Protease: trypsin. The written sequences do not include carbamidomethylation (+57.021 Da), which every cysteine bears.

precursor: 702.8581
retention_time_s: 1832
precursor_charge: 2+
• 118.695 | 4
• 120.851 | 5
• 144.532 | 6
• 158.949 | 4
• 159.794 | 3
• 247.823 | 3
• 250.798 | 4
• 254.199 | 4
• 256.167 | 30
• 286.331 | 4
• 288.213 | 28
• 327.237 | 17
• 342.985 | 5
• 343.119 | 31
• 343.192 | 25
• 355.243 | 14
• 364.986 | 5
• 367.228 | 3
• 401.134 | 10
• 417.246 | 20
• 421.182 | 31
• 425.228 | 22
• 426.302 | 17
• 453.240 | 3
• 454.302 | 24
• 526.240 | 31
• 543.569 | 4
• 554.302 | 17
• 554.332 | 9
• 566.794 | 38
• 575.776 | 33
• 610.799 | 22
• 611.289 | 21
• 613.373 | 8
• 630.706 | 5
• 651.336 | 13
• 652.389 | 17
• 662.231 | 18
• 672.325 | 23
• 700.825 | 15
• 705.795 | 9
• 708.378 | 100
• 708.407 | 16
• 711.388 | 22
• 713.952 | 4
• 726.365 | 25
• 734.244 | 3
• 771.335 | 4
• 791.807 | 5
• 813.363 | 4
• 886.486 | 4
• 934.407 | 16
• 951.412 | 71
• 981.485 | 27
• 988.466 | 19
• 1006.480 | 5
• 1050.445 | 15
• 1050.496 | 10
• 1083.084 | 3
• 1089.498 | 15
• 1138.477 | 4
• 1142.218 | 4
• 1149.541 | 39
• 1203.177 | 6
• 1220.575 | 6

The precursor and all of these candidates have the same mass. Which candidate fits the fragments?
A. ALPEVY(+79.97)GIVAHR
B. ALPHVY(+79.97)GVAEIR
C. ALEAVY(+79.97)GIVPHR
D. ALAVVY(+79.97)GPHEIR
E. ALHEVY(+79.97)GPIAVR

Pick D, ALAVVY(+79.97)GPHEIR. The matched b and y ions number 3 for A, 4 for B, 2 for C, 11 for D and 2 for E.

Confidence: 99%
Peaks accounted for:
  417.25 y3+
  554.30 y4+
  708.38 y6+
  951.41 y7+
  1050.50 y8+
  1149.54 y9+
  1220.58 y10+
  610.80 y10++
  256.17 b3+
  454.30 b5+
  988.47 b9+
  421.18 GPHE internal